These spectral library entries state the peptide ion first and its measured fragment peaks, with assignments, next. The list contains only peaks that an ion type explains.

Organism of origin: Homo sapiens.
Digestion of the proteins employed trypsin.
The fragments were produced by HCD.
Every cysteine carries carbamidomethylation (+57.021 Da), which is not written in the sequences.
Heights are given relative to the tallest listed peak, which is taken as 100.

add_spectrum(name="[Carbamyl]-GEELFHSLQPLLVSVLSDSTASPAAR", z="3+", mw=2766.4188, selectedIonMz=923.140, msms=[(120.081,20,"imm(F)"),(175.118,14,"y1"),(183.148,21,"int PL-CO"),(185.164,6,"int LV-CO"),(187.107,8,"int VS"),(201.123,9,"int SL"),(211.144,20,"int PL"),(213.159,6,"int LV"),(324.226,13,"int PLL"),(397.217,9,"y4-NH3"),(414.244,36,"y4"),(423.294,8,"int PLLV"),(472.201,8,"b4"),(478.724,6,"b8 2+"),(501.276,39,"y5"),(542.752,15,"b9 2+"),(572.313,25,"y6"),(591.279,28,"b10 2+"),(647.824,19,"b11 2+"),(673.362,14,"y7"),(704.366,19,"b12 2+"),(756.323,5,"b6"),(760.390,33,"y8"),(843.362,9,"b7"),(875.416,35,"y9"),(938.427,6,"b8-H2O"),(944.439,6,"y10-H2O"),(956.436,15,"b8"),(962.448,75,"y10"),(1057.528,9,"y11-H2O"),(1075.534,52,"y11"),(1084.499,100,"b9"),(1174.600,9,"y12"),(1261.631,20,"y13"),(1277.600,5,"b11-NH3"),(1294.641,22,"b11"),(1360.693,12,"y14"),(1407.722,15,"b12"),(1506.798,9,"b13"),(1575.799,8,"b14-H2O")])
Chance of being right: 99%

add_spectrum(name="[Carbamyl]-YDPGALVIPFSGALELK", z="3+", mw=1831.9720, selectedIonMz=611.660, msms=[(120.080,36,"imm(F)"),(129.102,11,"y1-H2O"),(130.085,7,"y1-NH3"),(136.075,54,"imm(Y)"),(145.060,10,"int SG"),(147.112,11,"y1"),(155.081,9,"int PG"),(179.081,56,"a1"),(207.075,38,"b1"),(213.159,8,"int LV"),(226.118,40,"int PGA"),(242.149,7,"int GAL"),(260.196,12,"y2"),(339.201,56,"int PGAL"),(438.271,60,"int PGALV"),(476.173,11,"b4"),(481.269,28,"y9 2+"),(502.320,10,"y4"),(547.212,41,"b5"),(551.353,23,"int PGALVI"),(573.303,7,"int PFSGAL"),(630.383,9,"y6"),(717.412,52,"y7"),(864.479,28,"y8"),(944.514,8,"y9-NH3"),(961.528,100,"y9"),(1074.619,13,"y10")])
Chance of being right: 99%

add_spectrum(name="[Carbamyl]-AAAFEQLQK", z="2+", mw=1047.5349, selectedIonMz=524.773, msms=[(120.080,25,"imm(F)"),(129.102,11,"y1-H2O"),(130.086,11,"y1-NH3"),(143.081,19,"int AA"),(147.112,19,"y1"),(158.092,7,"a2"),(186.087,100,"b2"),(191.117,13,"int AF-CO"),(219.112,8,"int AF"),(229.130,8,"a3"),(240.097,6,"int EQ-H2O"),(242.149,10,"int QL"),(249.122,5,"int FE-CO"),(257.123,41,"b3"),(257.159,10,"y2-H2O"),(258.107,7,"int EQ"),(258.143,19,"y2-NH3"),(275.170,15,"y2"),(277.117,12,"int FE"),(348.155,3,"int AFE"),(370.205,4,"int QLQ"),(388.253,18,"y3"),(396.714,5,"y6 2+"),(404.191,5,"b4"),(405.174,21,"int FEQ"),(476.211,4,"int AFEQ"),(498.302,6,"y4-H2O"),(499.289,12,"y4-NH3"),(516.312,19,"y4"),(518.258,8,"int FEQL"),(627.343,10,"y5-H2O"),(628.329,6,"y5-NH3"),(645.353,43,"y5"),(775.393,8,"y6-NH3"),(792.421,62,"y6"),(846.431,4,"y7-NH3"),(863.458,36,"y7"),(934.498,22,"y8")])
Chance of being right: 99%